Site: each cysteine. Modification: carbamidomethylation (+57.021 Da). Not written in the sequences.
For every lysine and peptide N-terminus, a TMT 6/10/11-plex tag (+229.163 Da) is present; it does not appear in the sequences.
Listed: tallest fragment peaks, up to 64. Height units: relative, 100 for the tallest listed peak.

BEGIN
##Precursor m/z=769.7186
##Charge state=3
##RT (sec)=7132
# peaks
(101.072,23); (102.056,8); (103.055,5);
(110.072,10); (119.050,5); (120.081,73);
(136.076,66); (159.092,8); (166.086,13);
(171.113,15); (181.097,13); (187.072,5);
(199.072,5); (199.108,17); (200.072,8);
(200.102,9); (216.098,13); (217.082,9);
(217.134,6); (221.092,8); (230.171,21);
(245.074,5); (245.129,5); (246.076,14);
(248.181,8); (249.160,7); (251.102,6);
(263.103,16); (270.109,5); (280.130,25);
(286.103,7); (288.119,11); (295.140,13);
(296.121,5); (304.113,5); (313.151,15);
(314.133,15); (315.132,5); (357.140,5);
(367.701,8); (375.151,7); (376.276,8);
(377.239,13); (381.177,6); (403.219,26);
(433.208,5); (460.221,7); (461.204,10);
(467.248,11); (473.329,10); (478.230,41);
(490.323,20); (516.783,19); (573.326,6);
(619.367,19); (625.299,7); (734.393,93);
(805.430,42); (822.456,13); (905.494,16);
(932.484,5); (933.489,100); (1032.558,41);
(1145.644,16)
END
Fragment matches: b6 at 933.489; b4 at 734.393; imm F at 120.081; imm Y at 136.076; b5 at 805.430; b7 at 1032.558; y4 at 478.230; y2 at 280.130; imm Q at 101.072; whole tag at 230.171; b2 at 490.323; b3 at 619.367; PT internal at 199.108; a6 at 905.494; b8 at 1145.644; y2-NH3 at 263.103; PTN internal at 313.151; PT-CO internal at 171.113; PT-H2O internal at 181.097; y1 at 166.086; PTN-H2O internal at 295.140; b1 at 377.239; TN internal at 216.098; SEA internal at 288.119; y4-NH3 at 461.204; AQ internal at 200.102; SE internal at 217.082; imm E at 102.056; y4-H2O at 460.221; y5 at 625.299; SSEA internal at 375.151; SSE-H2O internal at 286.103; YS internal at 251.102; FP-CO internal at 217.134; y3 at 381.177; SE-H2O internal at 199.072; SEA-H2O internal at 270.109; DA internal at 187.072; SSE internal at 304.113; FP internal at 245.129; DAQ internal at 315.132
First choice: FIEDAQVLYSSEAFPTNF, 99%
Modifications: only the fixed ones
Formula: C105[13C]4H156N21[15N]O33
Calculated mass: 2306.1310 Da
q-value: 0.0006
Specificity: one end was not made by the enzyme

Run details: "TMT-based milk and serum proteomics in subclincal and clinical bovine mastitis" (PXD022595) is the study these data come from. In terms of species, the sample is from Bos taurus. Sample details: material: serum. For digestion, trypsin was used. Acquisition instrument: Q Exactive.